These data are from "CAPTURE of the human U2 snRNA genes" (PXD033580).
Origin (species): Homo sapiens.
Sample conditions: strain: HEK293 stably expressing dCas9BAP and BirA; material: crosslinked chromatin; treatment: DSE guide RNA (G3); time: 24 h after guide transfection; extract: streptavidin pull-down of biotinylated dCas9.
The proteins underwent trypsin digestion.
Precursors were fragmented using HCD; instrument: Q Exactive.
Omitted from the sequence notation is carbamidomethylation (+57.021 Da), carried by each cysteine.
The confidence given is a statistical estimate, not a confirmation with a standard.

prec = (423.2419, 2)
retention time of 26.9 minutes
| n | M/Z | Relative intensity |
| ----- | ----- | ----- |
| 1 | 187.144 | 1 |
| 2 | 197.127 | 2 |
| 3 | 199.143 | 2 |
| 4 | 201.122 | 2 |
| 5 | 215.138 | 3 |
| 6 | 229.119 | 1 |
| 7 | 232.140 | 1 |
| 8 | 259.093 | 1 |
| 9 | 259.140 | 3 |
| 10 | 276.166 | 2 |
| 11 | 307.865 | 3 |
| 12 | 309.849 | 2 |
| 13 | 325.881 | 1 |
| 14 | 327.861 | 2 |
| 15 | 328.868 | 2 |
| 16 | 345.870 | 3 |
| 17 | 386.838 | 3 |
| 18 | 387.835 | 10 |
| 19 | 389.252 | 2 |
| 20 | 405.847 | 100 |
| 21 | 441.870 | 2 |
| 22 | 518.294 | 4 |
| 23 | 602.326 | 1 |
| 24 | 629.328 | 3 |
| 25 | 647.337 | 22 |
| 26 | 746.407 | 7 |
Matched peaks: 276.166 [y(2) +TR], 389.252 [y(3) +L], 518.294 [y(4) +E], 647.337 [y(5) +E], 746.407 [y(6) +V], 199.143 [b(2) +VV], 259.140 [y(2)-NH3], 629.328 [y(5)-H2O]
Likeliest peptide: VVEELTR
Assignment confidence: 99%
Close rivals: nothing close
Elemental formula: C36H64N10O13
Precursor mass error: +4.5 ppm
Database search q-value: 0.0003
Stretches of unproven order: T6-R7